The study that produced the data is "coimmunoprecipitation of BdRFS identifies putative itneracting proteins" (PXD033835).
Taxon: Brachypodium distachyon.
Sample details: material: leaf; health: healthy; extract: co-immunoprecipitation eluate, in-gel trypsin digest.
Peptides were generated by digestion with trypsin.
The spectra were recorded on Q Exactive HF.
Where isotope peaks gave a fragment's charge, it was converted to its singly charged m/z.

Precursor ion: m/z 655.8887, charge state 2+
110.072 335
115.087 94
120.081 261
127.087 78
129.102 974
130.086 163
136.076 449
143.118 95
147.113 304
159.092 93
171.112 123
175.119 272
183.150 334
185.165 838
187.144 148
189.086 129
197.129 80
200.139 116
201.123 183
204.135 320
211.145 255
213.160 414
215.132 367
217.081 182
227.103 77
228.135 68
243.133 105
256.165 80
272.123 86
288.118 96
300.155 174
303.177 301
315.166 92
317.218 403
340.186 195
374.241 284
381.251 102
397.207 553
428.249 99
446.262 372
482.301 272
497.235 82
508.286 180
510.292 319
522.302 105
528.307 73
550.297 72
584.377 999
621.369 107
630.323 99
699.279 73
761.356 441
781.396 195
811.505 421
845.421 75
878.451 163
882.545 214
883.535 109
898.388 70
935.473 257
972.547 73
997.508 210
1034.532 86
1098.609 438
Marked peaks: 147.11 y1+ | 204.14 y2+ | 317.22 y3+ | 374.24 y4+ | 584.38 y6+ | 811.51 y9+ | 882.55 y10+ | 1098.61 y12+ | 213.16 b2+ | 129.10 y1-H2O+ | 130.09 y1-NH3+ | 185.17 a2+ | 228.14 int(GGI) | 288.12 int(SEA) | 381.25 int(GIPI)
Putative peptide: VLSEAGGIPIGIGK [99%]
Elemental formula: C59H103N15O18; Calculated monoisotopic mass: 1309.7606 Da; Mass error: +1.7 ppm; Explained intensity: 41%; Backbone bonds with an ion: 8 of 13; Protein match: Glucose-1-phosphate adenylyltransferase (LOC100837929, I1IP77); Organism: Brachypodium distachyon; Measured neutral mass: 1309.763 Da; Order not fixed by the main ion series: V1-L2, S3-E4, G6-I8, P9-I10